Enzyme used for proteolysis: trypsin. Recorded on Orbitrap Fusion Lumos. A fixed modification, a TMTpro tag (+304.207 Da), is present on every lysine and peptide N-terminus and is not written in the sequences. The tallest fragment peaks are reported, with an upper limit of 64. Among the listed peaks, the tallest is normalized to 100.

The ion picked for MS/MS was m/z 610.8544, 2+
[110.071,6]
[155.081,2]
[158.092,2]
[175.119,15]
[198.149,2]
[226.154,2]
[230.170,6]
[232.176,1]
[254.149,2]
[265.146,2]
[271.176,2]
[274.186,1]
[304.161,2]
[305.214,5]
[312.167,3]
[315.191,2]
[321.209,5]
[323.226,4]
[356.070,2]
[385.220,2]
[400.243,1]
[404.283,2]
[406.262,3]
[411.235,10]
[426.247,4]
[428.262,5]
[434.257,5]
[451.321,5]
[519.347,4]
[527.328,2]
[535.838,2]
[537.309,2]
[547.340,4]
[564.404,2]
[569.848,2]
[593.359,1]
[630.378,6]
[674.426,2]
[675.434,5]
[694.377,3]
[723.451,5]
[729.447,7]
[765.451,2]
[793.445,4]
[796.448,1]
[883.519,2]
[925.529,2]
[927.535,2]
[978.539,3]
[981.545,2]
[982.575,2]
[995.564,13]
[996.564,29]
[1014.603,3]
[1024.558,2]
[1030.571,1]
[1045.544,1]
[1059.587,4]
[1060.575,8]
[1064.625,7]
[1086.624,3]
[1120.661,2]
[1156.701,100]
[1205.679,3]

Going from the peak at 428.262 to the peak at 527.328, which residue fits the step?
Delta = 99.066; match: valine (V) (residue mass 99.068).

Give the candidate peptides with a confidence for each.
{"ELM(+15.99)VPGVR": "confident, 99%"}

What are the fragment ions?
- y1+, 175.119
- y2+, 274.186
- y4+, 428.262
- y5+, 527.328
- b1+, 434.257
- b2+, 547.340
- b3+, 694.377
- b4+, 793.445
- y1-NH3+, 158.092
- y4-NH3+, 411.235
- y7-CH4SO+, 723.451
- b3-CH4SO+, 630.378
- b4-CH4SO+, 729.447
- b6-CH4SO+, 883.519
- a1+, 406.262
- a2+, 519.347
- a4+, 765.451
- intact tag, 305.214

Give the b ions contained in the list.
b1, b2, b3 and b4.